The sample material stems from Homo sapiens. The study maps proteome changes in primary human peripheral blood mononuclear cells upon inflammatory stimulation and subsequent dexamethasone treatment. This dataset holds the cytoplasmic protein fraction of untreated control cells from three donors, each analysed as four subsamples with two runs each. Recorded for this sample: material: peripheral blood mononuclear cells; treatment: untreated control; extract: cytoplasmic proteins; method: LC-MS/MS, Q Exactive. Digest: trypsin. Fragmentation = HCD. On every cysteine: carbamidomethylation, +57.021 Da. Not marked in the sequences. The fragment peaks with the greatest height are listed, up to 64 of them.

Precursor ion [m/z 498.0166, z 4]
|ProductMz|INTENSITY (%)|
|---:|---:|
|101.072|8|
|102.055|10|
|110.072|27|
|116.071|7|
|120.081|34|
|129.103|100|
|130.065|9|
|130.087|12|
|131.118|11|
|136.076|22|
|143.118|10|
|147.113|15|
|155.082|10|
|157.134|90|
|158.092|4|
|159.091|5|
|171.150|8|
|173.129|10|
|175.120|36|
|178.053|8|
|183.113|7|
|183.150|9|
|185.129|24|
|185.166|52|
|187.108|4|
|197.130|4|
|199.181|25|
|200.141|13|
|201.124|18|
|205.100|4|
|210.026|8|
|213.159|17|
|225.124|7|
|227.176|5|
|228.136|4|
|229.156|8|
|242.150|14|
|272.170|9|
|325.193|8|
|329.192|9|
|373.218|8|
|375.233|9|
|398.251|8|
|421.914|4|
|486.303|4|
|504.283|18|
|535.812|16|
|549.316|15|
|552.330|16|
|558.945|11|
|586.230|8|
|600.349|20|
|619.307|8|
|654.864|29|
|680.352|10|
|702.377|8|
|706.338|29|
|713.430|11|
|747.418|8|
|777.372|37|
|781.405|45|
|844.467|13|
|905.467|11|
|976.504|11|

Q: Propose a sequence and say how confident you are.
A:
1. ALIQCAKDIAKASDEVTR (confidence 0.99)

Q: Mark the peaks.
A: 175.120 = y1, 375.233 = y3, 504.283 = y4, 619.307 = y5, 706.338 = y6, 777.372 = y7, 905.467 = y8, 976.504 = y9, 702.377 = y13++, 185.129 = b2, 158.092 = y1-NH3, 157.134 = a2, 101.072 = immonium Q, 102.055 = immonium E

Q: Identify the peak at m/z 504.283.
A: mz=504.283; ion=y4; description=the last 4 residues (EVTR), charge 1+

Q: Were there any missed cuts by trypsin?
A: Total missed: 2 (after K7 and K11).